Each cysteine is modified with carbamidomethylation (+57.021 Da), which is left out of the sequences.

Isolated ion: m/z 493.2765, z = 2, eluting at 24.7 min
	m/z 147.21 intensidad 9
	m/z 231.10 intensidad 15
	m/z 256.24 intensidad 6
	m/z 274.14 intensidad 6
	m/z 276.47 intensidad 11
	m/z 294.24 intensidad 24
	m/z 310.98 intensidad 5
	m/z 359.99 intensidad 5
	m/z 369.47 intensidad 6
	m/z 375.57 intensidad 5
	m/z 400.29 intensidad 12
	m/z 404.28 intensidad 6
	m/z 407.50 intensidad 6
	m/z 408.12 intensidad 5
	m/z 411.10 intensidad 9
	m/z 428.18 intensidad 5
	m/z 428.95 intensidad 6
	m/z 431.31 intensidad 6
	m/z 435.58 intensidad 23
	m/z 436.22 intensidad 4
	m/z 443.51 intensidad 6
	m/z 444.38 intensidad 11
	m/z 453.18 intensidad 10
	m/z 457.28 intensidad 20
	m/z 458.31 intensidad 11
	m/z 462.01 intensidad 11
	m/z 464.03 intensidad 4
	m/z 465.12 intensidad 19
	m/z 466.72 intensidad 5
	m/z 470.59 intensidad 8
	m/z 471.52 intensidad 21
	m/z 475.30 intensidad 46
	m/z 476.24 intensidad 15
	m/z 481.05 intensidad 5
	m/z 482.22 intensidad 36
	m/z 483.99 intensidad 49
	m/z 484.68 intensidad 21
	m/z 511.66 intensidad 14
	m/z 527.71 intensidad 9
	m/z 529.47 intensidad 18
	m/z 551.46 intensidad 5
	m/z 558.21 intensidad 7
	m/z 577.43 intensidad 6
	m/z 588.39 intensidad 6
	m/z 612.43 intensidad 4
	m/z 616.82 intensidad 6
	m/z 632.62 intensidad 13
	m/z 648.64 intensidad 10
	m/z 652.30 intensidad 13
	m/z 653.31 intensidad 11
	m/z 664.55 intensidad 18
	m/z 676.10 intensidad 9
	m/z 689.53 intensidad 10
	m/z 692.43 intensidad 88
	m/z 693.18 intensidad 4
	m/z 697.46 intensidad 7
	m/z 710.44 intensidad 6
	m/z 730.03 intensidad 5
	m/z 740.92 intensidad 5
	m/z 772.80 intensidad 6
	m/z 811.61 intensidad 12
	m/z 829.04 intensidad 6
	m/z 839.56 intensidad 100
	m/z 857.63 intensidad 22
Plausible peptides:
1) RASLTYFK, 0.98
Theoretical neutral mass: 984.5393 Da
Share of listed intensity explained: 36%
Precursor neutral mass: 984.538 Da
Order not shown by the fragments: R1-L4
Assigned peaks: 147.21 is y1, 294.24 is y2, 400.29 is a4, 428.18 is b4, 457.28 is y3, 483.99 is precursor-H2O^2, 529.47 is b5, 692.43 is b6, 839.56 is b7

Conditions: The sample is from Verticillium longisporum. Sample conditions: strain: Vl43; material: culture supernatant (exoproteome); medium: simulated xylem medium; time: 4 days in test medium after 4 days pre-culture. The peptides result from digestion with trypsin. Instrument: LTQ Orbitrap Velos (fragmentation by CID). MS2 resolution: low (0.5 m/z tolerance).